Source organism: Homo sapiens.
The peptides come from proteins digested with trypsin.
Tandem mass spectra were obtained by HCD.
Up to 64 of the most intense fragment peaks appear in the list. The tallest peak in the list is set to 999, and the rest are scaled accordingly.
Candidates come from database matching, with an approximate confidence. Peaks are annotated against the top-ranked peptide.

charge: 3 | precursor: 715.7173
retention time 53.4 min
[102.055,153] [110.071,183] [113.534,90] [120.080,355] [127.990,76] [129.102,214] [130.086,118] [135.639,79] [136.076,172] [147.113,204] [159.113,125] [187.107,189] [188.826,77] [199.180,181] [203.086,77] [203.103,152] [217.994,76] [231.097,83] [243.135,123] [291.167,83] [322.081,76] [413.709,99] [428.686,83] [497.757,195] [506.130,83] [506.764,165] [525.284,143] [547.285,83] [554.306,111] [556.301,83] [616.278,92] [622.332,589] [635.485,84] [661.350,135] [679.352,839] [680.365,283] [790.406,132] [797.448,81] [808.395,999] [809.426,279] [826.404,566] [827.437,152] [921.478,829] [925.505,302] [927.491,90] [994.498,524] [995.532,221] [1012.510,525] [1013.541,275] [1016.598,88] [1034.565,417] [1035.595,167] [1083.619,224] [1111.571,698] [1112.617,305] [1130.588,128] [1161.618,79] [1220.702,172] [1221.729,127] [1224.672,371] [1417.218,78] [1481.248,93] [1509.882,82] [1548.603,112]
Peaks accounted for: 147.113: y1 +K; 291.167: y3 +SG; 525.284: y5 +PH; 622.332: y6 +P; 679.352: y7 +G; 808.395: y8 +E; 921.478: y9 +L; 1034.565: y10 +L; 616.278: b5; 826.404: b7 +PL; 413.709: b7^2; 1012.510: b9 +VS; 506.764: b9^2; 1111.571: b10 +V; 556.301: b10^2; 1224.672: b11 +L; 129.102: y1-18; 130.086: y1-17; 187.107: y2-17; 661.350: y7-18; 994.498: b9-18; 497.757: b9-18^2; 547.285: b10-18^2; 243.135: LE internal; 102.055: Imm-E; 110.071: Imm-H
Candidate peptides:
  [Acetyl]-NSDRTPLVSVLLEGPPHSGK (confidence 0.99)
Molecular formula: C93H153N27O31
Theoretical neutral mass: 2144.1226 Da
Precursor error: +3.5 ppm
Bonds covered: 11 of 19
Protein match: Vesicle-fusing ATPase (NSF, P46459)
Residues: 530-549
Neutral mass: 2144.130 Da
Order taken from the database: N1-T5, P6-L7, V8-S9, P16-H17, S18-G19